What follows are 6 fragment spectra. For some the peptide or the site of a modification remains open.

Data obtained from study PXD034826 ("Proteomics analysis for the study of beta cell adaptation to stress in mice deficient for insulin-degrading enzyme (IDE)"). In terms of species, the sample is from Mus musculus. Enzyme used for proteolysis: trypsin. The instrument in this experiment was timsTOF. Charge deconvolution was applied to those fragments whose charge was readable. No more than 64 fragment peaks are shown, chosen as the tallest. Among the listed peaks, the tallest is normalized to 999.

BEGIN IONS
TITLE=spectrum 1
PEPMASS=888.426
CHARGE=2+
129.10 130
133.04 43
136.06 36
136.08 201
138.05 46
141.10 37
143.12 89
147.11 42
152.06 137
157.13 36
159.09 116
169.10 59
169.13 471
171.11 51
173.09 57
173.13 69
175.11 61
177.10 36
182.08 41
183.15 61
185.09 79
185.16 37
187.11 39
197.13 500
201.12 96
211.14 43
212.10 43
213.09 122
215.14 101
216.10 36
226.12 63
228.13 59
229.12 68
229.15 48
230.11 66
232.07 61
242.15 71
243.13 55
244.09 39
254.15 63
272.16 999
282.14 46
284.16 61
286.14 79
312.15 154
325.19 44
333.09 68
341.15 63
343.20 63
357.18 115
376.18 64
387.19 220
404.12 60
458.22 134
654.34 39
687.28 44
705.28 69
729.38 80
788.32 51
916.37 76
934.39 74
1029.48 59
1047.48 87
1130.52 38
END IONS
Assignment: AC(cam)GDSTLTQITAGLDPVG (0.90)
Fragment matches:
- y3, 272.16
- y4, 387.19
- int DPV, 312.15
- int AGLD, 357.18
- b10, 1047.48
- y8, 729.38
- int GLD, 286.14
- b9, 934.39
- int AGL, 242.15
- b7, 705.28
- int C(cam)GD, 333.09
- int TAG, 230.11
- int LTQ, 343.20
- y3-18, 254.15
- b2, 232.07
- y2, 175.11
- b4, 404.12
- b8-18, 788.32
- int LTQ-18, 325.19
- b7-18, 687.28
- int TAG-18, 212.10
- imm C(cam), 133.04
- b11-18, 1130.52

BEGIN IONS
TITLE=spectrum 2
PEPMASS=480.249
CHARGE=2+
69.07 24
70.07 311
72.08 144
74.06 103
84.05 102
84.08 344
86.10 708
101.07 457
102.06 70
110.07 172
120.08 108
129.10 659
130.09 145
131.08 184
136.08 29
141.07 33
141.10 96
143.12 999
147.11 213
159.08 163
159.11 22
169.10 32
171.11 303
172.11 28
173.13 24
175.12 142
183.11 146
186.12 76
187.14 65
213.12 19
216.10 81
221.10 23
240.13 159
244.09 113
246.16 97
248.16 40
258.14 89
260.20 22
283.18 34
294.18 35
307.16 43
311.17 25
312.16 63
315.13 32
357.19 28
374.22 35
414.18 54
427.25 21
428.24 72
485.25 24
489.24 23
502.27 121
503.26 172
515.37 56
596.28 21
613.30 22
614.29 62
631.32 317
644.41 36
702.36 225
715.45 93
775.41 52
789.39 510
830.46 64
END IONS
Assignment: GLSAQQ(deam)QAR (0.55); GLSAQ(deam)QQAR (0.40)
Fragment matches (best match):
- a2, 143.12
- imm L/I, 86.10
- y7, 789.39
- imm Q, 101.07
- y5, 631.32
- b2, 171.11
- y6, 702.36
- int SA-28, 131.08
- y4, 503.26
- int SA, 159.08
- b3-18, 240.13
- y1, 175.12
- imm Q-17, 84.05
- y2, 246.16
- b3, 258.14
- y5-17, 614.29
- y3, 374.22
- int SA-18, 141.07
- y3-17, 357.19
- b4-18, 311.17
- y4-18, 485.25

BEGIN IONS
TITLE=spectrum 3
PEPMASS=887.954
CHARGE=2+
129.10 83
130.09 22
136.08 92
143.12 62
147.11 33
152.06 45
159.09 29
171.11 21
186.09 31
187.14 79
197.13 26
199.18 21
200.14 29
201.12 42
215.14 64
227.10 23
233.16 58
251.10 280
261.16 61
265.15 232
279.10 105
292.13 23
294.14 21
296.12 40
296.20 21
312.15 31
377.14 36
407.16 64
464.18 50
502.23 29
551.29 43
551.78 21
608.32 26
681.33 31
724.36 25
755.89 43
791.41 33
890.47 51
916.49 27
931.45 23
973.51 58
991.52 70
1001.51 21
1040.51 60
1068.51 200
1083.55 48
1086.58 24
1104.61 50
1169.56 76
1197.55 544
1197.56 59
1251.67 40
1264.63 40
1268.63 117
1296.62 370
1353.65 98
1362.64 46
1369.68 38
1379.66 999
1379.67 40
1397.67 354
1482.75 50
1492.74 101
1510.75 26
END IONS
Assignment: DYQGPLKEHEVTIFV (0.99)
Fragment matches:
- b12-18, 1379.66
- b10, 1197.55
- b11, 1296.62
- b12, 1397.67
- a2, 251.10
- y2, 265.15
- b9, 1068.51
- a11, 1268.63
- b2, 279.10
- b13-18, 1492.74
- imm Y, 136.08
- int TI-28, 187.14
- a10, 1169.56
- b3, 407.16
- int TI, 215.14
- int IF, 261.16
- a9, 1040.51
- int IF-28, 233.16
- a13, 1482.75
- b4, 464.18
- b13^2, 755.89
- int VT, 201.12
- a12, 1369.68
- int QG, 186.09
- b13, 1510.75
- int TI-18, 197.13
- b8, 931.45
- int YQ, 292.13

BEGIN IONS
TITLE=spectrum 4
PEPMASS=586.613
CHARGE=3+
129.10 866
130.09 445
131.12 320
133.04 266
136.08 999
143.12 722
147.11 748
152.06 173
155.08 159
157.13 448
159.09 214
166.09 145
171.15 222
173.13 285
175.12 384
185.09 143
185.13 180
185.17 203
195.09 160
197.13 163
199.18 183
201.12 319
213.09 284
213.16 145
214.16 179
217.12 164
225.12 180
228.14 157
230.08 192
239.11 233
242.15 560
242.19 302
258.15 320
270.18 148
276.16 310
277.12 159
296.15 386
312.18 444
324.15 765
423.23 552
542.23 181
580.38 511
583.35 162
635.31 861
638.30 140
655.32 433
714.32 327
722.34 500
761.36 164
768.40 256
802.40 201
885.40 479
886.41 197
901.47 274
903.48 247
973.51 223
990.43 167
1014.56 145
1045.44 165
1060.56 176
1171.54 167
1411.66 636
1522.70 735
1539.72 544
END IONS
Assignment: IQLM(ox)IVC(cam)C(cam)SPDFEK as its M+2 isotope (0.90)
Fragment matches:
- y1-18, 129.10
- y5, 635.31
- y1, 147.11
- b2, 242.15
- y3, 423.23
- y6, 722.34
- y1-17, 130.09
- y2-18, 258.15
- y2, 276.16
- imm C(cam), 133.04
- b2-17, 225.12
- a2, 214.16

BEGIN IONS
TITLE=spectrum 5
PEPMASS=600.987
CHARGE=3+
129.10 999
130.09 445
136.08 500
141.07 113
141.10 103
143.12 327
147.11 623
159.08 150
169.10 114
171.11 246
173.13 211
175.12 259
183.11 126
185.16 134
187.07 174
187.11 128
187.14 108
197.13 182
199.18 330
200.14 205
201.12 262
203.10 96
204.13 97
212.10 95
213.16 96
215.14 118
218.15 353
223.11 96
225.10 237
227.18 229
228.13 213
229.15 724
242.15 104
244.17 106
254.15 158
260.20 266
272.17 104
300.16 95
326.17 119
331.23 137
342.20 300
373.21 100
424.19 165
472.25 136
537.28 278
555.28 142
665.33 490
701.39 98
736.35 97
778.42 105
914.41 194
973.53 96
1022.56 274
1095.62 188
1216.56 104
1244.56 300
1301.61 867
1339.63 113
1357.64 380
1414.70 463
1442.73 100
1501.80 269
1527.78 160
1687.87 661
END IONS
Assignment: (cam)-LGETYKDHENIIIAK (0.30); LGETYKDH(cam)ENIIIAK (0.25); LGETYKD(cam)HENIIIAK (0.05); LGETYK(cam)DHENIIIAK (0.05)
Fragment matches (best match):
- y1-18, 129.10
- y1, 147.11
- imm Y, 136.08
- y1-17, 130.09
- b11, 1357.64
- y2, 218.15
- a1, 143.12
- b10, 1244.56
- y2-17, 201.12
- b1, 171.11
- b2, 228.13
- a2, 200.14
- b7-17^2, 424.19
- y3, 331.23
- b11-18, 1339.63
- a10, 1216.56

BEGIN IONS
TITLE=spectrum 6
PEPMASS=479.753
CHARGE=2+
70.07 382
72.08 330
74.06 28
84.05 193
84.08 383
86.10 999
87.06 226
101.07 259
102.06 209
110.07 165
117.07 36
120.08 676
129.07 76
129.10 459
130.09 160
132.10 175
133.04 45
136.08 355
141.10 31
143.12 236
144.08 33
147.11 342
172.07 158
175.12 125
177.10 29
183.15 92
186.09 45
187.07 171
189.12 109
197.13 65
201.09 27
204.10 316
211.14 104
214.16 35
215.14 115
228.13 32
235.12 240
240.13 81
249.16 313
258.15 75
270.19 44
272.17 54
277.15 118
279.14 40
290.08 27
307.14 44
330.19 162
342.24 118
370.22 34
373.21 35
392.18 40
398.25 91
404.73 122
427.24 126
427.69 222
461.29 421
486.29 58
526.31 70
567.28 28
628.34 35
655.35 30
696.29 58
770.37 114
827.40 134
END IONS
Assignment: RLQQEDGI (0.80)
Fragment matches:
- imm L/I, 86.10
- imm Q, 101.07
- imm E, 102.06
- imm E-18, 84.05
- y1, 132.10
- b7, 827.40
- b6, 770.37
- y2, 189.12
- b3, 398.25
- b4, 526.31
- b2, 270.19
- b5, 655.35